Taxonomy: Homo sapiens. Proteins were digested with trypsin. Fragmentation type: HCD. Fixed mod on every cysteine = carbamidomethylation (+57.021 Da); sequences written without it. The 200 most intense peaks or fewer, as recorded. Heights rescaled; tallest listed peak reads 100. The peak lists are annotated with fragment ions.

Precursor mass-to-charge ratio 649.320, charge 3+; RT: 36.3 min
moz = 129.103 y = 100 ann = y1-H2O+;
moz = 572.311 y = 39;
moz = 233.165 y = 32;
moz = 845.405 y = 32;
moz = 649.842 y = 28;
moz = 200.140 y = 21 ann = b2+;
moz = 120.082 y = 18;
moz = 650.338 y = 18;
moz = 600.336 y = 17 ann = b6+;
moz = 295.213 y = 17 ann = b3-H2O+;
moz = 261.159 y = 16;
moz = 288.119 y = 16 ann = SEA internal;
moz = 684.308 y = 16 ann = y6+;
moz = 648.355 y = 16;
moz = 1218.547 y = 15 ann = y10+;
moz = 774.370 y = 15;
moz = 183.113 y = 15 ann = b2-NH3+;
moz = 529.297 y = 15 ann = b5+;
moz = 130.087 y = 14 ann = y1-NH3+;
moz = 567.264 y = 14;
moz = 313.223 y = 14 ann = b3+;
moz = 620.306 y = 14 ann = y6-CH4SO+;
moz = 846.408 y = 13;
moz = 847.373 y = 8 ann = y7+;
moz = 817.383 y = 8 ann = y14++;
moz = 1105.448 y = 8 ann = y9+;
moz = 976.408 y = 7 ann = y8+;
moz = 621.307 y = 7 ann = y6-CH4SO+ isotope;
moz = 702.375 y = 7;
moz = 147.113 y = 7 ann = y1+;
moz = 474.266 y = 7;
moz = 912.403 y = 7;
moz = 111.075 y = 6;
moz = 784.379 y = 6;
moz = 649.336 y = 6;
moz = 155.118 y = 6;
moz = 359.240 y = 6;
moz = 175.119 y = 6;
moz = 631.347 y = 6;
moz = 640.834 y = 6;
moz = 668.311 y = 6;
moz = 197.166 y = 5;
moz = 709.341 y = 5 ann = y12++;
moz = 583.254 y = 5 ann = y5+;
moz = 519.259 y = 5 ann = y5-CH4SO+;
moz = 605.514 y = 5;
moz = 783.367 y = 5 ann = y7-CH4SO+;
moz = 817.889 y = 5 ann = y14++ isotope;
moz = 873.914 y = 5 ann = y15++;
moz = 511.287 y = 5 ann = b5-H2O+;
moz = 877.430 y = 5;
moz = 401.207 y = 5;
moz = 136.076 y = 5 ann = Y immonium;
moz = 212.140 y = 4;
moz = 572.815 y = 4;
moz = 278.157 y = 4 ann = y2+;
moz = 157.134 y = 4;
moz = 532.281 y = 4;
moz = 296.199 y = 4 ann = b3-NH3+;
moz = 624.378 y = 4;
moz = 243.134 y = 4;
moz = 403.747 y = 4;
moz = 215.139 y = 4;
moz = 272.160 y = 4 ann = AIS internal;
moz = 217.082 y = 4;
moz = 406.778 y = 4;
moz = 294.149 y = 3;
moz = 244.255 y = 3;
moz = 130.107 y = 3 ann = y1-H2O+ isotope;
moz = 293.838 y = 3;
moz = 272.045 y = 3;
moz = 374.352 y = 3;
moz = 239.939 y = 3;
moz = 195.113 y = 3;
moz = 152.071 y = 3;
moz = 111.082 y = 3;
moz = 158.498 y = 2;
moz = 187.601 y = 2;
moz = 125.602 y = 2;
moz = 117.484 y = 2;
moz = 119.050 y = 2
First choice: KAISEAKLEEYTGTM[Oxidation]MK
Estimated confidence: uncertain
Runners-up: KAISEAKLEEYTGTMM[Oxidation]K, uncertain
Positional isomers that this scan does not fully resolve.
Source protein: Secretagogin (SCGN, O76038)